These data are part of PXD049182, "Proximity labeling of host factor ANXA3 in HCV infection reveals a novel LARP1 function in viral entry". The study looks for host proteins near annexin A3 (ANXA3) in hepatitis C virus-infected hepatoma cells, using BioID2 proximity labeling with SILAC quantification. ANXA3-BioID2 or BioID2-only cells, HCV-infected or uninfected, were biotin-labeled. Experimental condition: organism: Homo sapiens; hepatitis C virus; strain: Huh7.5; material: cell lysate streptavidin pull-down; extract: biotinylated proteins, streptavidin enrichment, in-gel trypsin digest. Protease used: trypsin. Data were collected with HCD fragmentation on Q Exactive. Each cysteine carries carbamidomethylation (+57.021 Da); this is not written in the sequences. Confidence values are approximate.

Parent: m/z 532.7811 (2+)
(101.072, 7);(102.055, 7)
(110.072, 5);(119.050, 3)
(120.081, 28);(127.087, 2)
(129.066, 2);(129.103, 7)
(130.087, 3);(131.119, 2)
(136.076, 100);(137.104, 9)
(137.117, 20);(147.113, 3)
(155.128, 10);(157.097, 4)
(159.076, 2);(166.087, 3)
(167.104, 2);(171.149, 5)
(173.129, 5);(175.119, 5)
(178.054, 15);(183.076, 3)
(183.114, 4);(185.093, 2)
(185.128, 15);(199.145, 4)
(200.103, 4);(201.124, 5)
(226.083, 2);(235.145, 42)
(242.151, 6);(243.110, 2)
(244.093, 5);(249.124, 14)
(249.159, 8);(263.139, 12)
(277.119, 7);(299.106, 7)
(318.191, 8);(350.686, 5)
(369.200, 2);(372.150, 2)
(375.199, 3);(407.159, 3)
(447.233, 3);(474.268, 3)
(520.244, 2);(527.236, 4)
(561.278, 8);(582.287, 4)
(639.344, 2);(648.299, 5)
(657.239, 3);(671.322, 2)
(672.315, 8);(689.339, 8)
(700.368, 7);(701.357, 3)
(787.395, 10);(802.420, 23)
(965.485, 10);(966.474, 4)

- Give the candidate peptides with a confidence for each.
  - VYLQNEYK[Label:13C(6)15N(2)] [99%]

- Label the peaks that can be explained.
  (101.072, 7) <Q immonium>;(102.055, 7) <E immonium>
(110.072, 5) <unassigned>;(119.050, 3) <unassigned>
(120.081, 28) <unassigned>;(127.087, 2) <unassigned>
(129.066, 2) <unassigned>;(129.103, 7) <unassigned>
(130.087, 3) <unassigned>;(131.119, 2) <unassigned>
(136.076, 100) <Y immonium>;(137.104, 9) <unassigned>
(137.117, 20) <y1-H2O>;(147.113, 3) <unassigned>
(155.128, 10) <y1>;(157.097, 4) <unassigned>
(159.076, 2) <unassigned>;(166.087, 3) <unassigned>
(167.104, 2) <unassigned>;(171.149, 5) <unassigned>
(173.129, 5) <unassigned>;(175.119, 5) <unassigned>
(178.054, 15) <unassigned>;(183.076, 3) <unassigned>
(183.114, 4) <unassigned>;(185.093, 2) <unassigned>
(185.128, 15) <unassigned>;(199.145, 4) <unassigned>
(200.103, 4) <unassigned>;(201.124, 5) <unassigned>
(226.083, 2) <int NE-H2O>;(235.145, 42) <a2>
(242.151, 6) <int LQ>;(243.110, 2) <int QN>
(244.093, 5) <int NE>;(249.124, 14) <unassigned>
(249.159, 8) <unassigned>;(263.139, 12) <b2>
(277.119, 7) <unassigned>;(299.106, 7) <unassigned>
(318.191, 8) <y2>;(350.686, 5) <unassigned>
(369.200, 2) <unassigned>;(372.150, 2) <int QNE>
(375.199, 3) <unassigned>;(407.159, 3) <int NEY>
(447.233, 3) <y3>;(474.268, 3) <unassigned>
(520.244, 2) <unassigned>;(527.236, 4) <unassigned>
(561.278, 8) <y4>;(582.287, 4) <unassigned>
(639.344, 2) <unassigned>;(648.299, 5) <unassigned>
(657.239, 3) <unassigned>;(671.322, 2) <y5-H2O>
(672.315, 8) <y5-NH3>;(689.339, 8) <y5>
(700.368, 7) <unassigned>;(701.357, 3) <unassigned>
(787.395, 10) <unassigned>;(802.420, 23) <y6>
(965.485, 10) <y7>;(966.474, 4) <unassigned>

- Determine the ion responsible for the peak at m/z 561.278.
  mz=561.278; ion=y4; description=the last 4 residues (NEYK), charge 1+

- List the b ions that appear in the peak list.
  b2.

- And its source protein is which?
  Leucine-rich PPR motif-containing protein, mitochondrial (LRPPRC, P42704, Homo sapiens), residues 171 to 178.

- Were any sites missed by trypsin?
  No, none.